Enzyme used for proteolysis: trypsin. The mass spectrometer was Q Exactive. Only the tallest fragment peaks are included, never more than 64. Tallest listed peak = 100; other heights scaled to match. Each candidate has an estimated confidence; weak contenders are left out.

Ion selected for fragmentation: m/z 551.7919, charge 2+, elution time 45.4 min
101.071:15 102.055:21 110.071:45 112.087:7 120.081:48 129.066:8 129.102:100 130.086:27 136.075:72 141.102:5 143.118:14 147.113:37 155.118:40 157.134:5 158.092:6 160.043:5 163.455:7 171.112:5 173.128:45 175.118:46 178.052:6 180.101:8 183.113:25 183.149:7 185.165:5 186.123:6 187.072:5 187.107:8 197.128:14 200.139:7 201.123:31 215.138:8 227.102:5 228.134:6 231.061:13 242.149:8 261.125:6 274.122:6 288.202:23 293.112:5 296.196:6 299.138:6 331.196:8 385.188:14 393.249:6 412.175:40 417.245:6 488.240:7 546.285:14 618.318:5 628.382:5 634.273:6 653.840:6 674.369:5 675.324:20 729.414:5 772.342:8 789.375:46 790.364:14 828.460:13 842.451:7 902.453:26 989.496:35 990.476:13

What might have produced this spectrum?
1. LSLNEEEIR (99%)

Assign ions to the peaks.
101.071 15 unknown
102.055 21 immonium E
110.071 45 unknown
112.087 7 immonium R-17
120.081 48 unknown
129.066 8 unknown
129.102 100 unknown
130.086 27 unknown
136.075 72 unknown
141.102 5 unknown
143.118 14 unknown
147.113 37 unknown
155.118 40 unknown
157.134 5 unknown
158.092 6 y1-17
160.043 5 unknown
163.455 7 unknown
171.112 5 unknown
173.128 45 a2
175.118 46 y1
178.052 6 unknown
180.101 8 unknown
183.113 25 b2-18
183.149 7 unknown
185.165 5 unknown
186.123 6 unknown
187.072 5 unknown
187.107 8 unknown
197.128 14 unknown
200.139 7 unknown
201.123 31 b2
215.138 8 unknown
227.102 5 unknown
228.134 6 unknown
231.061 13 unknown
242.149 8 unknown
261.125 6 unknown
274.122 6 unknown
288.202 23 y2
293.112 5 unknown
296.196 6 b3-18
299.138 6 unknown
331.196 8 unknown
385.188 14 unknown
393.249 6 unknown
412.175 40 unknown
417.245 6 y3
488.240 7 unknown
546.285 14 y4
618.318 5 unknown
628.382 5 unknown
634.273 6 unknown
653.840 6 unknown
674.369 5 unknown
675.324 20 y5
729.414 5 unknown
772.342 8 y6-17
789.375 46 y6
790.364 14 unknown
828.460 13 unknown
842.451 7 unknown
902.453 26 y7
989.496 35 y8
990.476 13 unknown

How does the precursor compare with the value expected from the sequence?
The computed m/z is 551.7906; the error is therefore +2.4 ppm.

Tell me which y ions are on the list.
y1, y2, y3, y4, y5, y6, y7 and y8.

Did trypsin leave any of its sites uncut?
There are none.